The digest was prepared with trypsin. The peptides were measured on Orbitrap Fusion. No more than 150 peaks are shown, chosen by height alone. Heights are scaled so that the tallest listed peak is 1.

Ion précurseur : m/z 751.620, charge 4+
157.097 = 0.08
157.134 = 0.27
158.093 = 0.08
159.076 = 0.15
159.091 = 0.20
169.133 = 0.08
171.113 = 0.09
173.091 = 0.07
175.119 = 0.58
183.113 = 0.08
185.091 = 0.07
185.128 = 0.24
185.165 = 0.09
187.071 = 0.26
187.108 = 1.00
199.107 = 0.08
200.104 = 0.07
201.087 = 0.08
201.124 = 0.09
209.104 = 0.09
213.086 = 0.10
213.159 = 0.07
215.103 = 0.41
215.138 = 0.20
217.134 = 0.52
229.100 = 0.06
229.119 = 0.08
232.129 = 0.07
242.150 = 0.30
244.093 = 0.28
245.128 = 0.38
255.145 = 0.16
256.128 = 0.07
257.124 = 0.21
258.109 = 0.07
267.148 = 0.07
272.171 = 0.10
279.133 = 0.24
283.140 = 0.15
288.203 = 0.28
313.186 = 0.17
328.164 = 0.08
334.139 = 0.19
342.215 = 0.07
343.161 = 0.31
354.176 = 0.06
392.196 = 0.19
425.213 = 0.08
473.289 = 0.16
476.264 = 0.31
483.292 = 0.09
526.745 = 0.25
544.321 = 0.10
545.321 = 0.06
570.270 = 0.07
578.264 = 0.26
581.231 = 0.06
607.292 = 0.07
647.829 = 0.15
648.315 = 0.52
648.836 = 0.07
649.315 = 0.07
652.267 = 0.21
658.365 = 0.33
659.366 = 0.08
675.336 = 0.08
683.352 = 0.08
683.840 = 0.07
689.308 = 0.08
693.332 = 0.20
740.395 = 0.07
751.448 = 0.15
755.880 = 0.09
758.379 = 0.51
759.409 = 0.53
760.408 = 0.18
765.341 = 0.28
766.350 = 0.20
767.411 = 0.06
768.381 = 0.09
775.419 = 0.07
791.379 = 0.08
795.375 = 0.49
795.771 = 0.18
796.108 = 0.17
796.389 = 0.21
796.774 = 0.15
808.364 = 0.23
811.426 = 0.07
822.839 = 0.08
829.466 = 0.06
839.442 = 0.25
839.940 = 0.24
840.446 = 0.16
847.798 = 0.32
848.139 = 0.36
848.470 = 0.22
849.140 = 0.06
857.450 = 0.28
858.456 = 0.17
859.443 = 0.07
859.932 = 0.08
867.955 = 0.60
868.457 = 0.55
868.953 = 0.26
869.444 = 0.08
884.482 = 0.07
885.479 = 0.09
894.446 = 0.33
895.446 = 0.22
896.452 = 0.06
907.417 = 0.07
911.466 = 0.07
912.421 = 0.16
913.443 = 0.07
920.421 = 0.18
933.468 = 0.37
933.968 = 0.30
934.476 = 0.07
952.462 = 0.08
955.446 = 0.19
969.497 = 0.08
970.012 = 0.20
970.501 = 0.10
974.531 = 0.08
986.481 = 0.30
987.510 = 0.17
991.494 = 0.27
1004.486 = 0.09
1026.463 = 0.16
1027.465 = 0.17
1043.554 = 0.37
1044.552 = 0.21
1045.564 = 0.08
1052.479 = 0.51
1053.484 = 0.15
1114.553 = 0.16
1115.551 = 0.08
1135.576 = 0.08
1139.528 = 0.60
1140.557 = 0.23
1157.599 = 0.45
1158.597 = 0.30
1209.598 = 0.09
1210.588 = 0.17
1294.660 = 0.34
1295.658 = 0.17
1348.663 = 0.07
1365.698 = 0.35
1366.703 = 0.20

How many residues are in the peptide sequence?
The peptide has 29 residues.

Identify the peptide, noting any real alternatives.
  DVQPFFGEFAMGGAAIAHNGNITNANALR (confidence 0.99)

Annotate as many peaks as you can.
175.119 y1, 288.203 y2, 473.289 y4, 544.321 y5, 658.365 y6, 759.409 y7, 1043.554 y10, 1157.599 y11, 1294.660 y12, 647.829 y12 2+, 1365.698 y13, 683.352 y13 2+, 775.419 y15 2+, 839.442 y17 2+, 867.955 y18 2+, 933.468 y19 2+, 215.103 b2, 343.161 b3, 791.379 b7, 920.421 b8, 158.093 y1-NH3, 342.215 y3-NH3, 969.497 y9-NH3, 1348.663 y13-NH3, 859.443 y18-NH3 2+, 187.108 a2, 200.104 int. GAA, 257.124 int. ANA, 313.186 int. GAAI, 334.139 int. FGE, 392.196 int. PFF, 578.264 int. PFFGE, 545.321 y5 13C, 659.366 y6 13C, 760.408 y7 13C, 839.940 y17 2+ 13C, 840.446 y17 2+ 13C2, 868.457 y18 2+ 13C, 868.953 y18 2+ 13C2, 933.968 y19 2+ 13C, 934.476 y19 2+ 13C2, 1044.552 y10 13C, 1045.564 y10 13C2, 1158.597 y11 13C, 1295.658 y12 13C, 1366.703 y13 13C

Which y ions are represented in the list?
y1, y2, y4, y5, y6, y7, y10, y11, y12, y13, y15, y17, y18 and y19.

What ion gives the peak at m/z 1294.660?
m/z 1294.660: y12, the last 12 residues (HNGNITNANALR), charge 1+.

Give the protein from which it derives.
Amidophosphoribosyltransferase (purF, Q5LQ19, Ruegeria pomeroyi), residues 108 to 136.